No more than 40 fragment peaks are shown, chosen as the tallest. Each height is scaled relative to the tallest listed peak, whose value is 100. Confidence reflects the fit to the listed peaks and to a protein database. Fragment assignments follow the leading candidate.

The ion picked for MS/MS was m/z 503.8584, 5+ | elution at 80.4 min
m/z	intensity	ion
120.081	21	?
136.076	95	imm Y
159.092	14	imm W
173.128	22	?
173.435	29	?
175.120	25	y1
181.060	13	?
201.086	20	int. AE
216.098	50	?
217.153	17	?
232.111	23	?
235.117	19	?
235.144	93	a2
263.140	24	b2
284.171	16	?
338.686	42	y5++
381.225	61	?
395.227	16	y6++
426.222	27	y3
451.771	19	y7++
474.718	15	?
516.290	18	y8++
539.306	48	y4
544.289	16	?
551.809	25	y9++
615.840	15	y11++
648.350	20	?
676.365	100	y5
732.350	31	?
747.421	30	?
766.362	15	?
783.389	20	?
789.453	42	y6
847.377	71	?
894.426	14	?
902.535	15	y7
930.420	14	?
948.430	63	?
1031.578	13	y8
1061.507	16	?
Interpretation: YVGTWVHGQQEGAAELIHLNHR (prob. 90%)
Modified residues: none | Precursor mass error: +1.6 ppm | Share of listed intensity explained: 52% | Source protein: Radial spoke head 1 homolog (Rsph1, Q8VIG3) | Position in protein: 137-158 | Species: Mus musculus | Residues the ladder does not order: Y1-V2, G3-E11, G12-A13, N20-H21

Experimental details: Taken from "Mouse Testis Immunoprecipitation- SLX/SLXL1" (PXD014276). Derived from Mus musculus. Experimental condition: material: testis lysate; treatment: SLX/SLXL1 antibody immunoprecipitation. Proteins were digested with trypsin. Fragmentation by HCD.